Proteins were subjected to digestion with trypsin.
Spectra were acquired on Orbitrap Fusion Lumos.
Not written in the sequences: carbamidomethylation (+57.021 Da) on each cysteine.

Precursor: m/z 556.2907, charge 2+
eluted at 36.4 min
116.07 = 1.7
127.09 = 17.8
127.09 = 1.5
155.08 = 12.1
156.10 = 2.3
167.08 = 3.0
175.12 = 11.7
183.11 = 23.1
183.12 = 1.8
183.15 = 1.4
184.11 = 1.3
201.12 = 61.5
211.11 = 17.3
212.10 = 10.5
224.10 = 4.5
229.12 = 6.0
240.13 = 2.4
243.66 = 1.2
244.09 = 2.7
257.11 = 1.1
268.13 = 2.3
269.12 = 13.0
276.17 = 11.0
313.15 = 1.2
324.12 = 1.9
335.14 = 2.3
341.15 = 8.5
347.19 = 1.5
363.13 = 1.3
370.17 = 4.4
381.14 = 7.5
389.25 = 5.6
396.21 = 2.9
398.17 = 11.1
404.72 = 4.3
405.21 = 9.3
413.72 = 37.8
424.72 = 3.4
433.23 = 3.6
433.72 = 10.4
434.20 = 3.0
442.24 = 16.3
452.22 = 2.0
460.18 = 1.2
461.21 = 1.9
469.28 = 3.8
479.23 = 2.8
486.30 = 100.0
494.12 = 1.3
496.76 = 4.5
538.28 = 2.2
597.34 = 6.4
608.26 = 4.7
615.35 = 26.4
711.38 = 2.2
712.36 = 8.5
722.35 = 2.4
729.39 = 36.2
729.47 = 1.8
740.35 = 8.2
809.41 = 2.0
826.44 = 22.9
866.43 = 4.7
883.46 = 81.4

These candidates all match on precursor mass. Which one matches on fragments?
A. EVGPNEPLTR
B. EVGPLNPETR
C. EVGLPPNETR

Option A. Matched fragment ions of the b and y series: 11 for A, 9 for B and 8 for C.

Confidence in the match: confident
Assigned peaks: 175.12 y1, 276.17 y2, 389.25 y3, 486.30 y4, 615.35 y5, 729.39 y6, 826.44 y7, 413.72 y7++, 883.46 y8, 442.24 y8++, 229.12 b2, 469.28 y4-NH3, 597.34 y5-H2O, 711.38 y6-H2O, 712.36 y6-NH3, 809.41 y7-NH3, 404.72 y7-H2O++, 405.21 y7-NH3++, 866.43 y8-NH3, 433.23 y8-H2O++, 433.72 y8-NH3++, 211.11 b2-H2O, 268.13 b3-H2O, 479.23 b5-H2O, 608.26 b6-H2O, 201.12 a2, 127.09 internal-GP-CO, 155.08 internal-GP, 184.11 internal-PN-CO, 212.10 internal-PN, 244.09 internal-NE, 269.12 internal-GPN, 341.15 internal-PNE, 398.17 internal-GPNE